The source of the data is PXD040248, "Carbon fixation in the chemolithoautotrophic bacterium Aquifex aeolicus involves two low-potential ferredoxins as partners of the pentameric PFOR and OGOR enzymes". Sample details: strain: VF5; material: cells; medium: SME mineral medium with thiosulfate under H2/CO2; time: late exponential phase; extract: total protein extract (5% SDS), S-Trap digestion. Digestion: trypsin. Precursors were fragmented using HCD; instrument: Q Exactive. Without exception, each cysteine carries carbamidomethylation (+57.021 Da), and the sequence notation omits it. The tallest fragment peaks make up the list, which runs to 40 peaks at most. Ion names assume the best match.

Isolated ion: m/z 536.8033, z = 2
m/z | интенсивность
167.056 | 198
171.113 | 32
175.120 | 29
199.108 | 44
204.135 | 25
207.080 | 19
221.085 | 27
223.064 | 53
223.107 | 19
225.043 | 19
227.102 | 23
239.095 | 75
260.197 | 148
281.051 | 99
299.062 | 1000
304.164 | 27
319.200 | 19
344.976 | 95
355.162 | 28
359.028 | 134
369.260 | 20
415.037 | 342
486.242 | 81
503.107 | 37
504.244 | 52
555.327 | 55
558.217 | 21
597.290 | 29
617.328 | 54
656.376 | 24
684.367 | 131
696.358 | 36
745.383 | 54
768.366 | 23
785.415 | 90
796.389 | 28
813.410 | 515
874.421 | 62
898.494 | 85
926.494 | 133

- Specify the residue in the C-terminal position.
  Lysine, i.e. K.

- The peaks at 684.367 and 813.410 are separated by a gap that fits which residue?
  They sit 129.043 apart, and that matches glutamate (E) (residue mass 129.043).

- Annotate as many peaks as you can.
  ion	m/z
y2	260.20
b3	369.26
b5	555.33
a6	656.38
b6	684.37
a7	785.42
b7-NH3	796.39
b7	813.41
y8-H2O	898.49
b8	926.49

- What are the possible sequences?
  RLVGEEEIK
Certainty: firm

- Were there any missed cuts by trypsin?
  1 missed, following R1.

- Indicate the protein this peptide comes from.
  Glutamate synthase [NADPH] large chain (gltB, O67512), residues 1425 to 1433.

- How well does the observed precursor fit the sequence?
  The calculated m/z equals 536.8035; accordingly, the error equals -0.4 ppm.

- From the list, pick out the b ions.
  b3, b5, b6, b7 and b8.